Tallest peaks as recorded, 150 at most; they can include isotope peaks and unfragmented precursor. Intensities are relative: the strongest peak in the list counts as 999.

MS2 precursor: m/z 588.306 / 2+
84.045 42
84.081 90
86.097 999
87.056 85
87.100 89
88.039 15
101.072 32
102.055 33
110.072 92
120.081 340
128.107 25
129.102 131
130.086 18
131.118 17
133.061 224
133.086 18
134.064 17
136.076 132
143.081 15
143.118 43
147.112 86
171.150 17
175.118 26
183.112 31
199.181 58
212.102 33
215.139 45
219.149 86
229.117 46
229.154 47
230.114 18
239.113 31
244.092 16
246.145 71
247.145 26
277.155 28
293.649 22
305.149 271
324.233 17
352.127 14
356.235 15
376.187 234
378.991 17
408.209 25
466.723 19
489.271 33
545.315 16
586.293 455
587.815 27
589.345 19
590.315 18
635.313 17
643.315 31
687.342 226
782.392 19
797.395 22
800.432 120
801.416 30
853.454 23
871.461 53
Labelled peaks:
| m/z | ion |
|---|---|
| 84.045 | imm E-H2O |
| 86.097 | imm L/I |
| 87.056 | imm N |
| 87.100 | imm L/I 13C |
| 102.055 | imm E |
| 136.076 | imm Y |
| 175.118 | y1 |
| 215.139 | internal LT |
| 277.155 | a2 |
| 293.649 | y5^2 |
| 305.149 | b2 |
| 376.187 | b3 |
| 489.271 | b4 |
| 586.293 | y5 |
| 590.315 | b5 |
| 687.342 | y6 |
| 800.432 | y7 |
| 853.454 | y8-H2O |
| 871.461 | y8 |
Leading candidate: (fo)-YIALTPEANR [0.85]
Molecular formula: C52H82N14O17; Calculated monoisotopic mass: 1174.5982 Da; Explained intensity: 60%; Protein's organism: Flavobacterium johnsoniae; Residues whose order the peaks leave open: Y1-I2, P6-N9

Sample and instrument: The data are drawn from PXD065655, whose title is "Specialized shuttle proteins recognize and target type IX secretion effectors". This sample is of Flavobacterium johnsoniae origin. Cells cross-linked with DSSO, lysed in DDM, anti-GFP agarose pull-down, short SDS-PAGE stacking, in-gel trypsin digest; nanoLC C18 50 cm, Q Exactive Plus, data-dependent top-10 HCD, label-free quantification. Conditions of this sample: strain: CJ1827 (streptomycin-resistant derivative of ATCC 17061); material: cell lysate; medium: Casitone Yeast Extract (CYE); extract: anti-GFP co-immunoprecipitation after DSSO cross-linking. Proteolysis was carried out with trypsin. Mass spectrometer used: Q Exactive Plus. These are deconvoluted peaks, so an ion of higher charge, the precursor included, can appear at its 1+ m/z.